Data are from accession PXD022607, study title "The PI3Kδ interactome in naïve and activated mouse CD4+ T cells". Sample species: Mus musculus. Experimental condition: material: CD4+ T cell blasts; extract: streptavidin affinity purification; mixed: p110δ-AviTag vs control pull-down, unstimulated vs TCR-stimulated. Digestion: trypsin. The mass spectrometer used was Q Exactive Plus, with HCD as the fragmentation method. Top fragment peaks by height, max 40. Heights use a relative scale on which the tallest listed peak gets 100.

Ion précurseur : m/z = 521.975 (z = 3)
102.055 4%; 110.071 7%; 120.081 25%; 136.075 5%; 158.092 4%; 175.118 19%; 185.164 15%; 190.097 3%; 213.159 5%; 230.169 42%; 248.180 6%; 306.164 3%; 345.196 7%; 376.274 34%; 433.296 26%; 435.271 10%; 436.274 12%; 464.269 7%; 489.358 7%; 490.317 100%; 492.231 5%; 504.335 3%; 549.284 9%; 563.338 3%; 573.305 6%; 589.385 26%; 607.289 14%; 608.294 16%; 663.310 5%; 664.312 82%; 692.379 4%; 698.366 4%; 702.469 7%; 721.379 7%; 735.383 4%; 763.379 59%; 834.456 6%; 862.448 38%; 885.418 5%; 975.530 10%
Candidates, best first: {"(tmt)-FGDDVVLVGGK(tmt)": "99%"}
Molecular formula: C66[13C]8H120N14[15N]2O20
Theoretical neutral mass: 1562.9074 Da
Matched intensity: 75%
Bond coverage: 8 of 10
Taxon: Mus musculus
Order not shown by the fragments: F1-D3
Fragment matches: 490.317 (y3), 664.312 (b4), 763.379 (b5), 230.169 (cleaved tag), 862.448 (b6), 376.274 (y1), 433.296 (y2), 589.385 (y4), 120.081 (imm(F)), 185.164 (internal VL-CO), 975.530 (b7), 549.284 (b3), 702.469 (y5), 834.456 (a6), 213.159 (internal VL), 735.383 (a5)